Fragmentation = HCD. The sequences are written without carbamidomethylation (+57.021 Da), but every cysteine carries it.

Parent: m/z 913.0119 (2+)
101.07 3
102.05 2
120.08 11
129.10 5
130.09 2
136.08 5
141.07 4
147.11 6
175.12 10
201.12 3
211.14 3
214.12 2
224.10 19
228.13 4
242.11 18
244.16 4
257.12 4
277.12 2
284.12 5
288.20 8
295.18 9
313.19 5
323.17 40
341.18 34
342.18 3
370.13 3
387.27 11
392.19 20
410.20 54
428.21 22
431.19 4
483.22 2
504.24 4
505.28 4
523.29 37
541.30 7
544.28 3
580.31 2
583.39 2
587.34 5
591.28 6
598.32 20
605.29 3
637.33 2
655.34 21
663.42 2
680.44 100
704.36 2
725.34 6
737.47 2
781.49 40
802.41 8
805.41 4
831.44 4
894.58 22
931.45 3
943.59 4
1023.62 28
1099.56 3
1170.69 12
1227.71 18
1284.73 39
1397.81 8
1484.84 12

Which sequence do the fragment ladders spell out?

The precursor ion at m/z 913.0119 carries charge 2+, so its neutral mass is 1824.009 Da.

y series from the C-terminal end, starting value H2O + H+ (19.018):
y1 175.12: +156.10 = R
y2 288.20: +113.08 = L/I
y3 387.27: +99.07 = V
y5 583.39: +196.12 = a gap that could be P + V
y6 680.44: +97.05 = P
y7 781.49: +101.05 = T
y8 894.58: +113.09 = L/I
y9 1023.62: +129.04 = E
y10 1170.69: +147.07 = F
y11 1227.71: +57.02 = G
y12 1284.73: +57.02 = G
y13 1397.81: +113.08 = L/I
y14 1484.84: +87.03 = S
From: last y ion; to: whole peptide (MH+); difference: 340.18 = a gap, not read here

b ions read from the N-terminal end; the starting point is a proton (1.007):
b1 141.07: +140.06 = P with the terminal +43.01
b2 242.11: +101.04 = T
b3 341.18: +99.07 = V
b4 428.21: +87.03 = S
b5 541.30: +113.09 = L/I
b6 598.32: +57.02 = G
b7 655.34: +57.02 = G
b8 802.41: +147.07 = F
b9 931.45: +129.04 = E

Together the steps give (+43.01)-PTVSLGGFELTP[196.12 Da]VLR, with each open stretch written as its mass. Each L may be isoleucine.

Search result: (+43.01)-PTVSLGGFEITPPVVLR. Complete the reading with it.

Gap 196.12 -> PV (196.121)
Total: 1824.015 Da calculated, 1824.009 Da from the precursor.

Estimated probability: 99%
Matched peaks: 175.12 [y1] | 288.20 [y2] | 387.27 [y3] | 583.39 [y5] | 680.44 [y6] | 781.49 [y7] | 894.58 [y8] | 1023.62 [y9] | 1170.69 [y10] | 1227.71 [y11] | 1284.73 [y12] | 1397.81 [y13] | 1484.84 [y14] | 141.07 [b1] | 242.11 [b2] | 341.18 [b3] | 428.21 [b4] | 541.30 [b5] | 598.32 [b6] | 655.34 [b7] | 802.41 [b8] | 931.45 [b9] | 663.42 [y6-NH3] | 224.10 [b2-H2O] | 323.17 [b3-H2O] | 410.20 [b4-H2O] | 523.29 [b5-H2O] | 580.31 [b6-H2O] | 637.33 [b7-H2O] | 214.12 [a2] | 313.19 [a3] | 201.12 [int TV] | 228.13 [int LGG] | 277.12 [int FE] | 102.05 [Imm-E] | 120.08 [Imm-F]